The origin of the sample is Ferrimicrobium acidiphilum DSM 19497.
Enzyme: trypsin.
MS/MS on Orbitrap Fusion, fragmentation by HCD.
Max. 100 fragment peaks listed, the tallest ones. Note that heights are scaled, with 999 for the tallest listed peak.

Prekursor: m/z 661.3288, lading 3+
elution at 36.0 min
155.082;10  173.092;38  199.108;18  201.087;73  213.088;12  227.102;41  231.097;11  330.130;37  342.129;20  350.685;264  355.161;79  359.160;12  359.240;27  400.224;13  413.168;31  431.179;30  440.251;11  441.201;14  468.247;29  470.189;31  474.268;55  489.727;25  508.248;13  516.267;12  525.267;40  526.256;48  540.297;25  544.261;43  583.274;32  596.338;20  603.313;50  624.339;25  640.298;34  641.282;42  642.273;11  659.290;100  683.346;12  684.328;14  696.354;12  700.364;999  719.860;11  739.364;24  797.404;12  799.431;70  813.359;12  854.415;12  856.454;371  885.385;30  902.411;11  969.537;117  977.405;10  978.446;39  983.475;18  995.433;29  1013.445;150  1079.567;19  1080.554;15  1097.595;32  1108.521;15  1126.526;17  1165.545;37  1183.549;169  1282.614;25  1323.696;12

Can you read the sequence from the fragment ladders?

Given a precursor m/z of 661.3288 and a charge of 3+, the neutral mass equals 1980.965 Da.

Take water plus a proton (19.018) as the start and read the y series from the C-terminus:
y? 359.240: +340.222 = residues not identified by this step
y? 474.268: +115.028 = D
y? 603.313: +129.045 = E
y? 700.364: +97.051 = P
y? 799.431: +99.067 = V
y? 856.454: +57.023 = G
y? 969.537: +113.083 = L/I
y? 1097.595: +128.058 = Q
y? 1323.696: +226.101 = maybe E + P; order not shown
Delta (MH+ - last y): 658.28 = residues not identified by this step

b series read N-terminus first; origin at a proton (1.007):
b2 201.087: +200.080 = maybe A + E; order not shown
b3 330.130: +129.043 = E
b4 431.179: +101.049 = T
b5 544.261: +113.082 = L/I
b6 659.290: +115.029 = D
b8 885.385: +226.095 = maybe E + P; order not shown
b9 1013.445: +128.060 = Q
b10 1126.526: +113.081 = L/I
b11 1183.549: +57.023 = G
b12 1282.614: +99.065 = V

Result: {200.080}ETLD{226.095}QLGVPED{340.222}, incomplete where a mass is shown. L is written for L/I.

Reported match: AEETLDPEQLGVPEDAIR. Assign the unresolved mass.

AE accounts for the 200.080 gap (calc. 200.080).
PE accounts for the 226.095 gap (calc. 226.095).
AIR accounts for the 340.222 gap (calc. 340.222).
The peptide's calculated mass is 1980.964 Da.

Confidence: 99%
Annotated peaks:
a(2): 173.092
PE-CO internal: 199.108
b(2): 201.087
DP internal: 213.088
PE internal: 227.102
ET internal: 231.097
b(3): 330.130
DPE internal: 342.129
y(6)^2+: 350.685
PEQ internal: 355.161
y(3): 359.240
b(4)-H2O: 413.168
b(4): 431.179
VPED internal: 441.201
PEQL internal: 468.247
DPEQ internal: 470.189
y(4): 474.268
a(5): 516.267
PEQLG internal: 525.267
b(5)-H2O: 526.256
y(10)-H2O^2+: 540.297
b(5): 544.261
y(5): 603.313
PEQLGV internal: 624.339
b(6)-H2O: 641.282
b(6): 659.290
y(6): 700.364
y(13)^2+: 719.860
y(7): 799.431
y(8): 856.454
b(8): 885.385
y(9): 969.537
b(9)-H2O: 995.433
b(9): 1013.445
y(10): 1097.595
b(10)-H2O: 1108.521
b(10): 1126.526
b(11)-H2O: 1165.545
b(11): 1183.549
b(12): 1282.614
y(12): 1323.696